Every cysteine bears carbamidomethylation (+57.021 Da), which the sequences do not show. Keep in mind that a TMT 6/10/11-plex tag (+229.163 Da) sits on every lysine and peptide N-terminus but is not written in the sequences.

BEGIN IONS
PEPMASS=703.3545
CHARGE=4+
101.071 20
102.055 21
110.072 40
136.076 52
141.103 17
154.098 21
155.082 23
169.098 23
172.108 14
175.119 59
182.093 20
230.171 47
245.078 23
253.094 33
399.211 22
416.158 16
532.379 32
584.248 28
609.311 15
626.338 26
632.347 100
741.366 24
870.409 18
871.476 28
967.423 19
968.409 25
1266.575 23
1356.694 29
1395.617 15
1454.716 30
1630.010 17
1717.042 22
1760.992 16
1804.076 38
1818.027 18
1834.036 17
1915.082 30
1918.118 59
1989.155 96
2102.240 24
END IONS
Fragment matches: [(175.119, "y1"), (399.211, "y3"), (626.338, "y5"), (741.366, "y6"), (870.409, "y7"), (1356.694, "y11"), (632.347, "b4"), (871.476, "b7"), (1454.716, "b12"), (609.311, "y5-NH3"), (416.158, "internal YHD"), (584.248, "internal PAYHD"), (101.071, "imm Q"), (102.055, "imm E"), (110.072, "imm H"), (136.076, "imm Y"), (230.171, "whole tag")]
Matches: {"SISDAPAPAYHDPLYLEDQVSHR": 0.90}
Modified residues: only the fixed ones | Elemental formula: C122[13C]4H189N32[15N]O40 | Mass error: +0.5 ppm | Share of listed intensity explained: 48% | Cleavages seen: 8 of 22 | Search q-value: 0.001 | Source protein: Receptor expression-enhancing protein 4 (REEP4, Q9H6H4) | Position in protein: 158-180 | Species: Homo sapiens

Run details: The sample analysed here came from Homo sapiens. Recorded for this sample: strain: iPSC line with NKX2-1 GFP and SFTPC tdTomato reporters; material: iPSC-derived alveolar epithelial type 2 cells; genotype: doxycycline-inducible KRAS G12D in AAVS1; extract: whole proteome; tmt mix: doxycycline vs vehicle. The protein sample was treated with trypsin for digestion. Run on Q Exactive HF-X. Peaks come from MaxQuant's processed lists, in which most multiply charged fragments are given as 1+.